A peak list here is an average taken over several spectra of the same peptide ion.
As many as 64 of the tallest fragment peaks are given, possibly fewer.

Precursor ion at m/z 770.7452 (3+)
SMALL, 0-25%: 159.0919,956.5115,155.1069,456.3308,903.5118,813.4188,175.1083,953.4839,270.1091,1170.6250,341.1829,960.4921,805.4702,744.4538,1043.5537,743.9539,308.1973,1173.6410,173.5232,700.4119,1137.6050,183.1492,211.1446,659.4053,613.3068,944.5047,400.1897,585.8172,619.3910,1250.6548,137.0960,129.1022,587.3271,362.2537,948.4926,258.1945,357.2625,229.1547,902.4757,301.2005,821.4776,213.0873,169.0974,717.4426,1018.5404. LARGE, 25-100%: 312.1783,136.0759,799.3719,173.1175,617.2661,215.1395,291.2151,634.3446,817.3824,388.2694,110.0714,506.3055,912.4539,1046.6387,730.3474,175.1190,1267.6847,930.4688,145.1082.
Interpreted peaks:
ion	m/z
y1 +R	175.1190
y2 +H	312.1783
y5 +SVD	613.3068
y7 +TV	813.4188
y8 +F	960.4921
y10 +PL	1170.6250
y10 2+	585.8172
y11 +P	1267.6847
y11 2+	634.3446
b4	617.2661
b5 +I	730.3474
b6 +S	817.3824
b7 +I	930.4688
b8 +I	1043.5537
y11-NH3	1250.6548
b6-H2O	799.3719
b7-H2O	912.4539
a7	902.4757
IP-CO internal	183.1492
IP internal	211.1446
IPP internal	308.1973
imm. H	110.0714
tag ion	145.1082
Leading candidate: (itraq4)-NNEDISIIPPLFTVSVDHR
Estimated confidence: 99%
Other possibilities: n/a
Monoisotopic mass: 2309.2137 Da
Bonds covered: 11 of 18

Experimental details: Derived from Plasmodium falciparum. Fragmentation | HCD.